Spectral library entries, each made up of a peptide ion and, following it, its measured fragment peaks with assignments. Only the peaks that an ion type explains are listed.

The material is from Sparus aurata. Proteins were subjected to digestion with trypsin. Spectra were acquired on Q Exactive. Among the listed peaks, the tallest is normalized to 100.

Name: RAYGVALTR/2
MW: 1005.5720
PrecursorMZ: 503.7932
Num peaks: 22
72.081 82 Imm-V
74.060 18 Imm-T
86.096 100 Imm-L/I
112.087 14 Imm-R-NH3
136.075 32 Imm-Y
157.107 12 y1-H2O
158.092 10 y1-NH3
175.118 54 y1
197.127 7 int LT-H2O
211.118 6 b2-NH3
215.138 8 int LT
259.138 13 y2-NH3
494.785 6 precursor-H2O++
495.278 54 precursor-NH3++
547.296 6 b5
616.373 7 y6
618.331 17 b6
703.420 6 a7
731.415 9 b7
779.437 9 y7
832.463 6 b8
850.471 13 y8
Est. probability: 99%

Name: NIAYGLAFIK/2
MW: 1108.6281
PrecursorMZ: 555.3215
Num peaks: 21
84.081 7 Imm-K-NH3
86.097 100 Imm-L/I
87.056 2 a1
120.081 11 Imm-F
129.102 11 y1-H2O
130.086 6 y1-NH3
136.076 13 Imm-Y
147.113 11 y1
157.133 12 int IA-CO
171.112 3 int GL
185.128 7 int IA
200.139 37 a2
228.134 12 b2
242.150 2 int GLA
260.196 3 y2
299.171 4 b3
407.264 4 y3
478.304 3 y4
648.407 4 y6
811.471 4 y7
882.507 8 y8
Est. probability: 99%